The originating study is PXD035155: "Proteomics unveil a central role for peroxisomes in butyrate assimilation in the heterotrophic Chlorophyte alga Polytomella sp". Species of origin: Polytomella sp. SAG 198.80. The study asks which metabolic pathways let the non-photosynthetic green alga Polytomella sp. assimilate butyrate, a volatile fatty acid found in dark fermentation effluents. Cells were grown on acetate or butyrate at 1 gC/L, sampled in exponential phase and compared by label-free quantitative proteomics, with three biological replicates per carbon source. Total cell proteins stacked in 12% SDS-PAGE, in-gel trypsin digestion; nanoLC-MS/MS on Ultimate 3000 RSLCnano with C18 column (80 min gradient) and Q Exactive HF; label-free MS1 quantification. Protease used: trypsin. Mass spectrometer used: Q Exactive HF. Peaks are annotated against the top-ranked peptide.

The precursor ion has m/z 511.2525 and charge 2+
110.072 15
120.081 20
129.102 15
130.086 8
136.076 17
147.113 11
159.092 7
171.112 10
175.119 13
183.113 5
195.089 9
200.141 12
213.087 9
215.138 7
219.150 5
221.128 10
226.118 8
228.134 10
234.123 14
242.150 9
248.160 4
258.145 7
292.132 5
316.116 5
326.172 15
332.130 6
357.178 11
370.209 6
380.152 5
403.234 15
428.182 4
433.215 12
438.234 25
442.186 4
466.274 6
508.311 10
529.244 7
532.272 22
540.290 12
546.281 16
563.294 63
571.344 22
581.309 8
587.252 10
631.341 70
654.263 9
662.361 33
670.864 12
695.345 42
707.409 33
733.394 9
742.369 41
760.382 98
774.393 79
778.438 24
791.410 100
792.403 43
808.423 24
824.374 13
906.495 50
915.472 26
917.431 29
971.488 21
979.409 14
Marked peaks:
  175.119 y1 +R
  403.234 y3 +VE
  532.272 y4 +E
  631.341 y5 +V
  760.382 y6 +E
  742.369 y6-H2O
  234.123 a2
  120.081 imm F
Best hit: NFEVEVER (99%)
Matched intensity: 23% | Backbone bonds with an ion: 5 of 7 | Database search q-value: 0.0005
Likely co-fragmented peptide: LGAAGLVYQK, charge 2, m/z 510.30; its peaks: y1 147.113, b2 171.112, b3 242.150, b5 370.209, y3 438.234, y6 707.409